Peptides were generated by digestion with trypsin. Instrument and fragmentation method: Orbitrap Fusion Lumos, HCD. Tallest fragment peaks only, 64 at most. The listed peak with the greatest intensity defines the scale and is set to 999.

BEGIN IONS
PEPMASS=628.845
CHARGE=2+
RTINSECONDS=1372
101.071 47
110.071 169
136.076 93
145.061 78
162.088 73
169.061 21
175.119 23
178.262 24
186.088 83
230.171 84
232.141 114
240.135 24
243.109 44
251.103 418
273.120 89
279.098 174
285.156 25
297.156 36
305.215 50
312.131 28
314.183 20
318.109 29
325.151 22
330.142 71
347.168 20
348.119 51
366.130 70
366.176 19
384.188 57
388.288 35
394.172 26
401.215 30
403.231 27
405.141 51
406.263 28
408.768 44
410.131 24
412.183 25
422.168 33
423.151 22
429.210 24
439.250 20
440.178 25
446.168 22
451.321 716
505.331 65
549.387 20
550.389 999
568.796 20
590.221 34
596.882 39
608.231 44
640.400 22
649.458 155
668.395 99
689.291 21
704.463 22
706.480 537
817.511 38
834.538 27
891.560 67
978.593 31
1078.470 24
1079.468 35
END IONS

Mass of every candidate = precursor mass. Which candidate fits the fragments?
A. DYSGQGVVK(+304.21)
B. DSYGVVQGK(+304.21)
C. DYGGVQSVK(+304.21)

DYSGQGVVK(+304.21), labeled A.

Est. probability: 0.99
Matched peaks:
* 550.389 = y2
* 451.321 = y1
* 706.480 = y4
* 251.103 = a2
* 279.098 = b2
* 649.458 = y3
* 136.076 = immonium Y
* 273.120 = internal-SGQ
* 186.088 = internal-GQ
* 145.061 = internal-SG
* 330.142 = internal-SGQG
* 366.130 = b3
* 891.560 = y6
* 348.119 = b3-H2O
* 405.141 = b4-H2O
* 305.215 = intact tag
* 101.071 = immonium Q
* 243.109 = internal-GQG
* 608.231 = b6
* 817.511 = y5-NH3
* 590.221 = b6-H2O
* 978.593 = y7
* 834.538 = y5
* 285.156 = internal-QGV
* 423.151 = b4
* 689.291 = b7-H2O